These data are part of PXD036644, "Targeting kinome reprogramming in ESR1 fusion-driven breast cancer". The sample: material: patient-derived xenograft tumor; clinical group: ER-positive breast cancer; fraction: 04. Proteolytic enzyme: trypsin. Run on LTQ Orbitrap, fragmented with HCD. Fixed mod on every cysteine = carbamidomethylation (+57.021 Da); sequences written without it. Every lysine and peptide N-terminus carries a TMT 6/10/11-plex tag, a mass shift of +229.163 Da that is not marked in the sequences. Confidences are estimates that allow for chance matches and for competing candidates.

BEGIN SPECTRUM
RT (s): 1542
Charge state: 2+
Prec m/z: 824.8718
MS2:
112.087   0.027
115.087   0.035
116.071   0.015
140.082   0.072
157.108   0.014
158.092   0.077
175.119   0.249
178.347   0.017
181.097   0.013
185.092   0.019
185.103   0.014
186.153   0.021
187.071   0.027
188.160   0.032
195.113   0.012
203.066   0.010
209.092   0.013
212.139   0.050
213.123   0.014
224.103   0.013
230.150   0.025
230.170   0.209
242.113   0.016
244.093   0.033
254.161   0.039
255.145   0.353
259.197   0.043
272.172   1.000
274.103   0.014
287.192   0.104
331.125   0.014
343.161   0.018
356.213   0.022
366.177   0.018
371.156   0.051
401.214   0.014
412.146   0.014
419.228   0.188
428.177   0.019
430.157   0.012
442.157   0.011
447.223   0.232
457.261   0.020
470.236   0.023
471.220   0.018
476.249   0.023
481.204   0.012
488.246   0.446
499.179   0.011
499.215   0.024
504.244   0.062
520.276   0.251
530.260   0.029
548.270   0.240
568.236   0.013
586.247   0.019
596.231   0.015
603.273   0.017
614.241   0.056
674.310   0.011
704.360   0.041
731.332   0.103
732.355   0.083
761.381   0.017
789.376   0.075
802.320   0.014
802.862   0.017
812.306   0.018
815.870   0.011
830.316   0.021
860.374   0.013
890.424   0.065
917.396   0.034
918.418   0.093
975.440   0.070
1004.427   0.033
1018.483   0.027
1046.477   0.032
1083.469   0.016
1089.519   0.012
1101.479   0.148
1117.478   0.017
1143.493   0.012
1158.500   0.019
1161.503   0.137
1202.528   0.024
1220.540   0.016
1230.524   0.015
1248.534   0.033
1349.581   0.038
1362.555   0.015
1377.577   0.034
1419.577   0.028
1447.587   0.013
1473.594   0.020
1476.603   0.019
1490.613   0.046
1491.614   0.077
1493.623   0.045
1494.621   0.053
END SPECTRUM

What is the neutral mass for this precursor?
M = (m/z − 1.00728) × 2 = 1647.729 Da.

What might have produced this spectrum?
GCTPSGEGADSEPR, probability 99%

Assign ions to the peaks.
112.087 = Imm-R-NH3, 157.108 = y1-H2O, 158.092 = y1-NH3, 175.119 = y1, 185.092 = int PS, 187.071 = int GE, 203.066 = int DS, 224.103 = int PSG-H2O, 230.170 = whole tag, 242.113 = int PSG, 244.093 = int GEG, 254.161 = y2-H2O, 255.145 = y2-NH3, 259.197 = a1, 272.172 = y2, 274.103 = int SGE, 287.192 = b1, 331.125 = int SGEG, 343.161 = int TPSG, 371.156 = int PSGE, 401.214 = y3, 419.228 = a2, 428.177 = int PSGEG, 447.223 = b2, 470.236 = y4-H2O, 471.220 = y4-NH3, 488.246 = y4, 499.215 = int PSGEGA, 520.276 = a3, 530.260 = b3-H2O, 548.270 = b3, 586.247 = y5-NH3, 603.273 = y5, 674.310 = y6, 704.360 = a5, 731.332 = y7, 732.355 = b5, 761.381 = a6, 789.376 = b6, 815.870 = precursor-H2O^2, 860.374 = y8, 890.424 = a7, 917.396 = y9, 918.418 = b7, 975.440 = b8, 1004.427 = y10, 1018.483 = a9, 1046.477 = b9, 1083.469 = y11-H2O, 1101.479 = y11, 1143.493 = b10-H2O, 1161.503 = b10, 1202.528 = y12, 1220.540 = a11, 1230.524 = b11-H2O, 1248.534 = b11, 1349.581 = a12, 1362.555 = y13, 1377.577 = b12

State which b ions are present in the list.
b1, b2, b3, b5, b6, b7, b8, b9, b10, b11 and b12.

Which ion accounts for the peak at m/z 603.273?
Identity of m/z 603.273: y5 - the last 5 residues (DSEPR), charge 1+.

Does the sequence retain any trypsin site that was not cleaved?
Zero.